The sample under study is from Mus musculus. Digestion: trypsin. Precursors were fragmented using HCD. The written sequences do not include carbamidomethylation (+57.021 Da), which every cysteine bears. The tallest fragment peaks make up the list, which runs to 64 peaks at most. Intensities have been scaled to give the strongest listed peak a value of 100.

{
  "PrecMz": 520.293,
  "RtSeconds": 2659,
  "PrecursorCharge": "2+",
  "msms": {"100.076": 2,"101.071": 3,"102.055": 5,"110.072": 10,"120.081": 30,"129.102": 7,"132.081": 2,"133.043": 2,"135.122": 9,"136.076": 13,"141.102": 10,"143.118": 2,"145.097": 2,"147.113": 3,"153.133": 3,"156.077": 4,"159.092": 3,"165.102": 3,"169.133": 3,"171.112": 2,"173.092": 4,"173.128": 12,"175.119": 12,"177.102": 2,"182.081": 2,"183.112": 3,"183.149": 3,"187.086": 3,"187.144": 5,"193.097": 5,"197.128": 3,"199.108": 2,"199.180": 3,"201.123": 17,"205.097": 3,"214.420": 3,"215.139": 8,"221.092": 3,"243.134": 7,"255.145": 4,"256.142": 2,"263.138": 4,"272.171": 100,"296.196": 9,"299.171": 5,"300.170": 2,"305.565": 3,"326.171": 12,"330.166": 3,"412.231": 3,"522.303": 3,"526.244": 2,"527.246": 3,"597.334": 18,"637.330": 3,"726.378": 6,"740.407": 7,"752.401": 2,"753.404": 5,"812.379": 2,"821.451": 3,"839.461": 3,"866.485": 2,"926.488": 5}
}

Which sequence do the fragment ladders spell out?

The precursor, m/z 520.293 with charge state 2+, has neutral mass 1038.571 Da.

For the y series, read from the C-terminus and start from water plus a proton (19.018):
y1 175.119: +156.101 = R
y2 272.171: +97.052 = P
y(n) 597.334: +325.163 = an open gap
y(n) 726.378: +129.044 = E
y(n) 839.461: +113.083 = L/I
y(n) 926.488: +87.027 = S
Remainder from the last y ion to MH+: 113.09 = L/I

Putting the steps together: LSLE<325.163>PR. This is not a full sequence. Mass does not tell L from I, so L stands for either.

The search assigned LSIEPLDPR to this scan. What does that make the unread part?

PLD weighs 325.164, for the gap of 325.163.
Calculated mass 1038.571 Da; observed 1038.571 Da.

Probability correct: 0.99
Assigned peaks: Imm-E at 102.06; a2 at 173.13; y1 at 175.12; b2-H2O at 183.11; b2 at 201.12; internal IE-CO at 215.14; internal IE at 243.13; y2-NH3 at 255.15; y2 at 272.17; b3-H2O at 296.20; y5++ at 299.17; internal PLD at 326.17; internal SIE at 330.17; y5 at 597.33; y6 at 726.38; y7-H2O at 821.45; y7 at 839.46; y8 at 926.49